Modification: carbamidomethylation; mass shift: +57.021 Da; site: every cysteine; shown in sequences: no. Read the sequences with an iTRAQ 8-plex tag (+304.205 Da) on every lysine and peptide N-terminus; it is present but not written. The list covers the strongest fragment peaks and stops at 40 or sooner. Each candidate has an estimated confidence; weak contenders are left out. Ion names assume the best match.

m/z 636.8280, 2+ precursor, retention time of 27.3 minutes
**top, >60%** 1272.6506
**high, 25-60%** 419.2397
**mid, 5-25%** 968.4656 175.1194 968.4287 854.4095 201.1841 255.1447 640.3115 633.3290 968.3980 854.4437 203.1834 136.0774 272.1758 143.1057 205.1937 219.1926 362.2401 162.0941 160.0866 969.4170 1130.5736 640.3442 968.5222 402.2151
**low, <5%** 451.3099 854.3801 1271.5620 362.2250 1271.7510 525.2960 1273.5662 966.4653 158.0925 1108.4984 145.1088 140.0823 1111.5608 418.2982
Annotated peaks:
175.1194,y1+
272.1758,y2+
419.2397,y3+
633.3290,y5+
362.2401,b1+
525.2960,b2+
854.4095,b5+
158.0925,y1-NH3+
255.1447,y2-NH3+
402.2151,y3-NH3+
1272.6506,prec+
136.0774,imm Y
Matches:
- GYDVDFPR	firm, 99%
Calculated monoisotopic mass: 1271.6453 Da | Explained intensity: 55% | Cleavages seen: 6 of 7 | Observed mass: 1271.641 Da | Stretches of unproven order: V4-D5

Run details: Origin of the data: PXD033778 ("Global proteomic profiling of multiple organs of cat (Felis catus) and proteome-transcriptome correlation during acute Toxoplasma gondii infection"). The biological material was derived from Felis catus. Recorded for this sample: time: 7 days post-infection. The proteins were cleaved with trypsin. Instrument: TripleTOF 5600.